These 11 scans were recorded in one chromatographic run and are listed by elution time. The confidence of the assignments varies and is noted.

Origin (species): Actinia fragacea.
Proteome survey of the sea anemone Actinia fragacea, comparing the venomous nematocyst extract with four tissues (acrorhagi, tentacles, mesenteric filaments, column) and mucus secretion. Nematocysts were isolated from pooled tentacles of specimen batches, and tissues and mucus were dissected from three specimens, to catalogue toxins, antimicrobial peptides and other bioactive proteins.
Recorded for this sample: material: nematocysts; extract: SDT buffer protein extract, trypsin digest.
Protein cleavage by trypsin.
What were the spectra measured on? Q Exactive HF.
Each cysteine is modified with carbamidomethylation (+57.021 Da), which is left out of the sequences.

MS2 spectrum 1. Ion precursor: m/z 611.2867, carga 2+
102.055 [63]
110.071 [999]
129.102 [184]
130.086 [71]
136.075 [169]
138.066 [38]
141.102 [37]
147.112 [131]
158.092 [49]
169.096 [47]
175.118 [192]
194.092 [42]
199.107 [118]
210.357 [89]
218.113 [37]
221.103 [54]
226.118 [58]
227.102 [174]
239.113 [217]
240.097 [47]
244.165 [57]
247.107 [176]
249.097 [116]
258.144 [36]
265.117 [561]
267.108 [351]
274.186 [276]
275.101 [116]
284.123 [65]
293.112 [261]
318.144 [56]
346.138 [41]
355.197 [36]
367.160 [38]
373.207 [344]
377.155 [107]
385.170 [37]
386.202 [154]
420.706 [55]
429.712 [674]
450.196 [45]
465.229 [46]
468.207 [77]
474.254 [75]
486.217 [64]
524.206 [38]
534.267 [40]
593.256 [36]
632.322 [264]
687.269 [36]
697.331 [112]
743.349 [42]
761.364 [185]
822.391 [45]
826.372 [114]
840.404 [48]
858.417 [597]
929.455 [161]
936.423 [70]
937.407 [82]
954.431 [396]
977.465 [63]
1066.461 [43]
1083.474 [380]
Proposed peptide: no confident match

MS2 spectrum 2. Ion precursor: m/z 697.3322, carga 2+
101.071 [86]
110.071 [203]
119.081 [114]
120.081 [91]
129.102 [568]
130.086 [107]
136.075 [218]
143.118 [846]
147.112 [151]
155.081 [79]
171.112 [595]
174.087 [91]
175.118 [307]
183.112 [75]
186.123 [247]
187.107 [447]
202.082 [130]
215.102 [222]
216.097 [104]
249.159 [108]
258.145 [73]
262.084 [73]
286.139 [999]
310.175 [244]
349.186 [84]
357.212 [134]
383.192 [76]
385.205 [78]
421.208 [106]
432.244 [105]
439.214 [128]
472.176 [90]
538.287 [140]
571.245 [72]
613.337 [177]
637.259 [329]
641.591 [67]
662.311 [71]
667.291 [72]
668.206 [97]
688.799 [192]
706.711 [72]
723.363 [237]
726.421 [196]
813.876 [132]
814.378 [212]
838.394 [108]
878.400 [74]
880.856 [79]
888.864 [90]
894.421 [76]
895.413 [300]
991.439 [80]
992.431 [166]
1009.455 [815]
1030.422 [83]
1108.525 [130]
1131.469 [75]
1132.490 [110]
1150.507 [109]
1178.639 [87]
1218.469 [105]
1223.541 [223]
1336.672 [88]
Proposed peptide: AVDVNGN(+0.98)GQVEYK (0.98)
Theoretical neutral mass: 1392.6521 Da
Explained intensity: 61%
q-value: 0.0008
Source protein: Calmodulin-like (LOC116300054, A0A6P8IDX1)
Residues the ladder does not order: A1-V2, G8-Q9
Assignments:
immonium Q 101.07
y1-H2O 129.10
y1-NH3 130.09
immonium Y 136.08
a2 143.12
y1 147.11
b2 171.11
internal VD-CO 187.11
internal VD 215.10
a3 258.15
b3 286.14
y2 310.18
a4 357.21
b4 385.21
y3-H2O 421.21
y3 439.21
y4 538.29
y6 723.36
y7 838.39
y8 895.41
y9-H2O 991.44
y9-NH3 992.43
y9 1009.46
y10 1108.53
y11 1223.54

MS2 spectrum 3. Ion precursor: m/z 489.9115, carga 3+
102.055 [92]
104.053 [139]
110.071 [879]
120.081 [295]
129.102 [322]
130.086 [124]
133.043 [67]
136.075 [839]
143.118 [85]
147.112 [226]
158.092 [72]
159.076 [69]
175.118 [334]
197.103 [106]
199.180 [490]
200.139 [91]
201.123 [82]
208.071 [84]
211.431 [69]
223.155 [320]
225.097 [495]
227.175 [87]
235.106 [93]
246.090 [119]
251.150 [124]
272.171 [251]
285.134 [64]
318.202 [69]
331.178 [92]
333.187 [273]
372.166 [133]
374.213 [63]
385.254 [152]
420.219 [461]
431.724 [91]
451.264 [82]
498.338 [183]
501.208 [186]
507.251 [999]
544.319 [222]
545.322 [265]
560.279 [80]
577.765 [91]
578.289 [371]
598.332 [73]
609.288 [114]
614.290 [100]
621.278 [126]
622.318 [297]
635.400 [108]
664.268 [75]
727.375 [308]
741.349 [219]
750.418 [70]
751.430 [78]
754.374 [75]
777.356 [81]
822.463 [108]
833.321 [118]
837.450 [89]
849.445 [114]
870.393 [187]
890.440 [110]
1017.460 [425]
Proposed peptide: LISHFEYASSGTR (0.99)
Theoretical neutral mass: 1466.7154 Da
Explained intensity: 64%
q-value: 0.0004
Peptide ends: one end was not made by the enzyme
Residues the ladder does not order: G11-T12
Assignments:
immonium E 102.06
immonium H 110.07
immonium F 120.08
immonium Y 136.08
y1-NH3 158.09
internal AS 159.08
y1 175.12
internal SH-CO 197.10
a2 199.18
internal IS 201.12
internal SH 225.10
b2 227.18
internal YA 235.11
internal HF 285.13
y3 333.19
internal SHF 372.17
y4 420.22
b4 451.26
internal SHFE 501.21
y5 507.25
y6-H2O 560.28
y10(2+) 577.77
y6 578.29
b5 598.33
y11(2+) 621.28
b6 727.38
y7 741.35
y8 870.39
b7 890.44
y9 1017.46

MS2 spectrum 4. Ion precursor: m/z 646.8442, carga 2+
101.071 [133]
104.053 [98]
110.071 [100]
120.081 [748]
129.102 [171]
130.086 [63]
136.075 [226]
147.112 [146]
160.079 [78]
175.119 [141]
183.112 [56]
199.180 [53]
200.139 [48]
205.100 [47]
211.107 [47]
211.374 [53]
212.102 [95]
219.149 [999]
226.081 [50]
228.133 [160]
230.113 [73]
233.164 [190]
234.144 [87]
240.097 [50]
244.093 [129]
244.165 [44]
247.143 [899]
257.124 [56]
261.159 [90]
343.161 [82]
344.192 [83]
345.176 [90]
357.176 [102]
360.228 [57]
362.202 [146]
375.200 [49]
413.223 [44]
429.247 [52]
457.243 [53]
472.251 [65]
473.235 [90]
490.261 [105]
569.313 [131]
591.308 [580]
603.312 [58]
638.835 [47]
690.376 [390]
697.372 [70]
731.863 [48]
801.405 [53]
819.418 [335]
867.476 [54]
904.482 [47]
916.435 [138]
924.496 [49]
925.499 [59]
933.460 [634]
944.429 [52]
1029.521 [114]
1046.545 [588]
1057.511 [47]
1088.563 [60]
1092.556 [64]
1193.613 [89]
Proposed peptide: no confident match

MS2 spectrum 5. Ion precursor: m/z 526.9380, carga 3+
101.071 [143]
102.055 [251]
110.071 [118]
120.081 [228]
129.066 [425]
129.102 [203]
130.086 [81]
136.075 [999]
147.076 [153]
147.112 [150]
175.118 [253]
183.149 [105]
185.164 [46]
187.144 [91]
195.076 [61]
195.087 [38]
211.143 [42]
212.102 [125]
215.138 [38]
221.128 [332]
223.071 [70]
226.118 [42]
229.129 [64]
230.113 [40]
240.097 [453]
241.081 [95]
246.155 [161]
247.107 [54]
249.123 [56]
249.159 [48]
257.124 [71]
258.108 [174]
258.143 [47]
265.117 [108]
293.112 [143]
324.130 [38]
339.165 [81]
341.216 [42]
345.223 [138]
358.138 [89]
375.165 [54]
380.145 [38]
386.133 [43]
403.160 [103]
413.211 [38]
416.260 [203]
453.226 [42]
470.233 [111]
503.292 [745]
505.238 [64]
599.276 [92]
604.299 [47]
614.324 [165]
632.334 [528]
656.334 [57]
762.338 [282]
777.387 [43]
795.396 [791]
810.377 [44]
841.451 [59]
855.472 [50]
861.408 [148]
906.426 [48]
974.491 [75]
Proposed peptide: TFQQVLVYEGHEK via the M+1 peak (0.99)
Theoretical neutral mass: 1576.7886 Da
Explained intensity: 36%
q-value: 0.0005
Residues the ladder does not order: T1-F2, H11-E12
Assignments:
immonium Q 101.07
immonium E 102.06
immonium H 110.07
immonium F 120.08
y1-H2O 129.10
y1-NH3 130.09
immonium Y 136.08
y1 147.11
a2 221.13
b2 249.12
y2-H2O 258.14
internal EGH 324.13
internal QVL 341.22
y3 413.21
y4 470.23
b4 505.24
y5 599.28
y11-H2O(2+) 656.33
y6 762.34
y7 861.41
y8 974.49

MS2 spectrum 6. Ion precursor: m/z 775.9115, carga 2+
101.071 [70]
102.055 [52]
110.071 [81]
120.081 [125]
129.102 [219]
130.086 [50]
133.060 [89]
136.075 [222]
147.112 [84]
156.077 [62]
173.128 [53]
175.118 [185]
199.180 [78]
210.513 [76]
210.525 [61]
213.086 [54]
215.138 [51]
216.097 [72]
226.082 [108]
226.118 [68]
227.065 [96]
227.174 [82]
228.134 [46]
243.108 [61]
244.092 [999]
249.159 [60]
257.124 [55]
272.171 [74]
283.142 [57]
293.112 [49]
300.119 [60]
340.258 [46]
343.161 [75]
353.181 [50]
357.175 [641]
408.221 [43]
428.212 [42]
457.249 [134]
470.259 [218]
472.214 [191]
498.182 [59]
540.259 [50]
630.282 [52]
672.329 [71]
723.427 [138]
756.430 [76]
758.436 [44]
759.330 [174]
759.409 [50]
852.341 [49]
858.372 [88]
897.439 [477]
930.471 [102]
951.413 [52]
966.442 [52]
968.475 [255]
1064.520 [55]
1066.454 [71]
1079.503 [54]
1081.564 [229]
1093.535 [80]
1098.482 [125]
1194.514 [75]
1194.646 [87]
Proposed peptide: DQIILAPQTVSQTH (0.99)
Theoretical neutral mass: 1549.8100 Da
Explained intensity: 53%
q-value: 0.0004
Source protein: Actin-binding LIM protein 3-like (LOC116301977, A0A6P8IJP9)
Peptide ends: one end was not made by the enzyme
Residues the ladder does not order: D1-Q2, P7-Q8, T9-V10, S11-Q12
Assignments:
immonium Q 101.07
immonium H 110.07
y1 156.08
internal II-CO 199.18
a2 216.10
b2-H2O 226.08
internal PQ 226.12
b2-NH3 227.07
internal II 227.17
b2 244.09
y2 257.12
internal IIL 340.26
b3 357.18
b4 470.26
y4 472.21
y6 672.33
y8 897.44
y9 968.48
y10 1081.56
y11 1194.65

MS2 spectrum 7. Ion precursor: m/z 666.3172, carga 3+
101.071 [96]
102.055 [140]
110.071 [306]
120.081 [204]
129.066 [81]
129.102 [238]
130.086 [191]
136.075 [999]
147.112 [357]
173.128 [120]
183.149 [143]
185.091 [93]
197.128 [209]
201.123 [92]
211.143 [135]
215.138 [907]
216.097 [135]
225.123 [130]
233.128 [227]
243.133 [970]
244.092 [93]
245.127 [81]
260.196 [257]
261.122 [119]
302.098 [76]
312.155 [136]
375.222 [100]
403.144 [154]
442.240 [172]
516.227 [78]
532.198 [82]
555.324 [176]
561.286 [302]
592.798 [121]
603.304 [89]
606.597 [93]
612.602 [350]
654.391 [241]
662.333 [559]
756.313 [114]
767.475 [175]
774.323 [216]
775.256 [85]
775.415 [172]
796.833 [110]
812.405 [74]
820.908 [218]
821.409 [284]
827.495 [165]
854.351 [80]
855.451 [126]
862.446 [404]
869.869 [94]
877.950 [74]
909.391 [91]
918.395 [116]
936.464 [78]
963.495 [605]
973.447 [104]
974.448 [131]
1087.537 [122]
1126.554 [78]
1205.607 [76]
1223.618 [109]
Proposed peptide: Q(+0.98)LSSQDNPYTSLTGEDIK (0.65); else QLSSQDN(+0.98)PYTSLTGEDIK (0.15); else QLSSQ(+0.98)DNPYTSLTGEDIK (0.10)
Same sequence; the site is what is uncertain.
Source protein: Alpha-actinin-1-like (LOC116297027, A0A6P8HXB0)
Assignments, assuming the first:
immonium Q 101.07
a1 102.06
y1-H2O 129.10
y1-NH3 130.09
immonium Y 136.08
y1 147.11
internal LS-CO 173.13
internal LS 201.12
a2 215.14
internal SQ 216.10
b2-H2O 225.12
internal PY-CO 233.13
b2 243.13
internal QD 244.09
y2 260.20
internal PY 261.12
internal GED 302.10
b3-H2O 312.16
y3 375.22
internal TGED 403.14
y5 561.29
y11-H2O(2+) 603.30
y6 662.33
b7-H2O 756.31
b7 774.32
y7 775.42
b8-NH3 854.35
y8 862.45
y9 963.50
y10 1126.55
y11-H2O 1205.61
y11 1223.62

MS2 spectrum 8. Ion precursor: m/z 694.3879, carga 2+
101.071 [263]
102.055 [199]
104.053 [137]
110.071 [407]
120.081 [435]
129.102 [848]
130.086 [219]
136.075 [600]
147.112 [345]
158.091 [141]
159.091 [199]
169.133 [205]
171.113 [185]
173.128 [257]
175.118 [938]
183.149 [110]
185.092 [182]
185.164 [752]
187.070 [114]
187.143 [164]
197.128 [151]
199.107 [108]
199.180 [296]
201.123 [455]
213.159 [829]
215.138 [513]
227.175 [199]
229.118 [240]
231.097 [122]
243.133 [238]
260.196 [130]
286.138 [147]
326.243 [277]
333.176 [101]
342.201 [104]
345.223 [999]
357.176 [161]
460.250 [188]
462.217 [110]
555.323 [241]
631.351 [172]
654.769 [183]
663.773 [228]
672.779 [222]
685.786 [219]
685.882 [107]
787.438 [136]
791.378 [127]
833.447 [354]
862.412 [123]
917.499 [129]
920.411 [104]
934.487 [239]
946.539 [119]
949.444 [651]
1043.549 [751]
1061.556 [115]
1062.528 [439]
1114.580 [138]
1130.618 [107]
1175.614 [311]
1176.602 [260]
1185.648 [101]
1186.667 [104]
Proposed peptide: not identified

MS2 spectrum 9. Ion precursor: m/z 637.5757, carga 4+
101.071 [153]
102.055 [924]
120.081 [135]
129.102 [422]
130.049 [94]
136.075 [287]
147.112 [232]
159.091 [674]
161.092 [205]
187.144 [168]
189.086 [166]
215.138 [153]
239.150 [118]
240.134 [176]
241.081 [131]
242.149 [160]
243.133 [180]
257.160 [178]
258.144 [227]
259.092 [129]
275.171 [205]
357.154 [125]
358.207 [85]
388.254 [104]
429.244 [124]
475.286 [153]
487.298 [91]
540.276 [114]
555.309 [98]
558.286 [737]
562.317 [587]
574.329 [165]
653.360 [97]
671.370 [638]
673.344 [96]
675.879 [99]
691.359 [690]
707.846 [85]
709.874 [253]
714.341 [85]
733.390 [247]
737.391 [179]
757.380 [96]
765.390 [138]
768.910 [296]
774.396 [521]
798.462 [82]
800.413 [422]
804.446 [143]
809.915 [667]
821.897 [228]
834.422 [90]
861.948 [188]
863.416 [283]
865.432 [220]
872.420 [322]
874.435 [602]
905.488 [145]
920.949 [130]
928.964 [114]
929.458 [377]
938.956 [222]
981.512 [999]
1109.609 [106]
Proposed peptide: K(+14.02)SQAELEEAEERVETLESSLQK (0.55); else KSQAE(+14.02)LEEAEERVETLESSLQK (0.20)
Same sequence; the site is what is uncertain.
Assignments, assuming the first:
immonium Q 101.07
immonium E 102.06
y1-H2O 129.10
y1 147.11
internal TL-CO 187.14
internal TL 215.14
internal EE-H2O 241.08
internal LQ 242.15
internal EL 243.13
y2-H2O 257.16
y2-NH3 258.14
internal EE 259.09
y2 275.17
b3 358.21
y3 388.25
b4 429.24
y4 475.29
y14(3+) 540.28
b5 558.29
y5 562.32
b6-H2O 653.36
b6 671.37
y6-H2O 673.34
y6 691.36
b12(2+) 707.85
y12(2+) 709.87
b13(2+) 757.38
y13-H2O(2+) 765.39
y13(2+) 774.40
b7 800.41
y7 804.45
y14(2+) 809.92
b14(2+) 821.90
b15-H2O(2+) 863.42
y15-H2O(2+) 865.43
b15(2+) 872.42
y15(2+) 874.44
y8 905.49
b16(2+) 928.96
b8 929.46
y16(2+) 938.96

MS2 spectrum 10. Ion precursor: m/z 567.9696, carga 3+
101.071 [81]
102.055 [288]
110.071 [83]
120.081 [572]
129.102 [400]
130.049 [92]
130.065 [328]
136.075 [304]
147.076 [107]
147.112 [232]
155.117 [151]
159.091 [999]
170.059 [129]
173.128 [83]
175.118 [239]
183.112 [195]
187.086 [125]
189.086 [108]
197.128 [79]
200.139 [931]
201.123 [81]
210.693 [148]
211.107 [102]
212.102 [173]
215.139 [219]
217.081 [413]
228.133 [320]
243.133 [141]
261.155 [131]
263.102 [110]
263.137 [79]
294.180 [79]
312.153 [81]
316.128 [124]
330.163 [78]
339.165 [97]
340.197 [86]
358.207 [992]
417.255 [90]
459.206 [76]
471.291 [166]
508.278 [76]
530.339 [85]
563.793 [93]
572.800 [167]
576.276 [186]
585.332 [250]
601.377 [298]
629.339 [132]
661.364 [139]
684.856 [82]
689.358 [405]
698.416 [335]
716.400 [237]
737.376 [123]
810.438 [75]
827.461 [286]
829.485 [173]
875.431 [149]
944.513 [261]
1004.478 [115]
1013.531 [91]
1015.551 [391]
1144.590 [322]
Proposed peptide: KNEFGIWELNLPNK (0.99)
Theoretical neutral mass: 1700.8886 Da
Explained intensity: 43%
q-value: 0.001
Source protein: 1,4-alpha-glucan-branching enzyme-like isoform X1 (LOC116300890, A0A6P8IG85)
Peptide ends: one end was not made by the enzyme
Residues the ladder does not order: K1-G5
Assignments:
immonium E 102.06
immonium F 120.08
y1-H2O 129.10
y1 147.11
immonium W 159.09
y2 261.16
y3-H2O 340.20
y3 358.21
y4 471.29
b5 576.28
y5 585.33
a6 661.36
b6 689.36
y6 698.42
y7-NH3 810.44
y7 827.46
b7 875.43
b8 1004.48
y8 1013.53

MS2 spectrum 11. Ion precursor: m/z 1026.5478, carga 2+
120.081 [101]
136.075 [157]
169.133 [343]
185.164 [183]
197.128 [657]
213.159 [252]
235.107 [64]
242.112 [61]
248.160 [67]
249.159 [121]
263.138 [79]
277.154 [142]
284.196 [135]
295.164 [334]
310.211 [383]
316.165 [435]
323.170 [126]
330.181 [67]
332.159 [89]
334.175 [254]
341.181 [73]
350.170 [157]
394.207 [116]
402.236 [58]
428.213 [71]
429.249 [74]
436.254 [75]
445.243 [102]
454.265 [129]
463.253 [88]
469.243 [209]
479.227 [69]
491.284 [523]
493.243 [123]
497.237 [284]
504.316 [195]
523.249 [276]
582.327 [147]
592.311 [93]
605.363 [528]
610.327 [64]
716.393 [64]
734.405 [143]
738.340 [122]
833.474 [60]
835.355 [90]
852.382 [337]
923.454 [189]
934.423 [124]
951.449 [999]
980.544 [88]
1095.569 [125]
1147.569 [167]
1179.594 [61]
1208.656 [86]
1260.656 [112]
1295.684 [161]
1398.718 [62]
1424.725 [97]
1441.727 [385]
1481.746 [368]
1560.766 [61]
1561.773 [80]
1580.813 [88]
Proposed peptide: LNAELIASNYMVEVPIFK via the M+1 peak (0.45); else LNAELIASN(+0.98)YMVEVPIFK (0.05)
The extra dalton could be deamidation or an isotope peak.
Assignments, assuming the first:
immonium F 120.08
immonium Y 136.08
y2-NH3 277.15
b4 428.21
y4 504.32